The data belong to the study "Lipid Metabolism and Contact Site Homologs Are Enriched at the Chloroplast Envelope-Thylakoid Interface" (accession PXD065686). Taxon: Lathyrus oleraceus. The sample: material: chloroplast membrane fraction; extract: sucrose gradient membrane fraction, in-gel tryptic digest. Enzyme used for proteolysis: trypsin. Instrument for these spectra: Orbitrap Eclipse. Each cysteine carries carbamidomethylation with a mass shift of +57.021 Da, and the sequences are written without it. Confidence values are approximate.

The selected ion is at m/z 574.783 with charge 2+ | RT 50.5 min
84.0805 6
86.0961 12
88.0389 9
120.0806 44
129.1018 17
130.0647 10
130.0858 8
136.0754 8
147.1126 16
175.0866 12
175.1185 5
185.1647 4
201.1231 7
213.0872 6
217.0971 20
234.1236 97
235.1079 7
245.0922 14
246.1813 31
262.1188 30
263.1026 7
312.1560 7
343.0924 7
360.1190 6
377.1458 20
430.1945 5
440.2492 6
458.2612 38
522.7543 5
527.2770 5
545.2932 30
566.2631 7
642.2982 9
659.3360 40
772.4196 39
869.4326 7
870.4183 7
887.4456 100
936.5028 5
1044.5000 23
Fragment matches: 887.4456: y8 | 234.1236: a2 | 120.0806: immonium F | 659.3360: y6 | 772.4196: y7 | 458.2612: y4 | 246.1813: y2 | 545.2932: y5 | 262.1188: b2 | 377.1458: b3 | 129.1018: y1-H2O | 147.1126: y1 | 245.0922: b2-NH3 | 86.0961: immonium L/I | 88.0389: immonium D | 130.0858: y1-NH3 | 312.1560: int. PDV | 870.4183: y8-NH3 | 235.1079: int. FD-CO | 869.4326: y8-H2O | 263.1026: int. FD | 213.0872: int. PD | 440.2492: y4-H2O | 84.0805: immonium K-NH3 | 360.1190: b3-NH3 | 527.2770: y5-H2O | 430.1945: int. DLNS
Hits:
#1 NFDLNSPDVK: almost certain
Cleavages seen: 7 of 9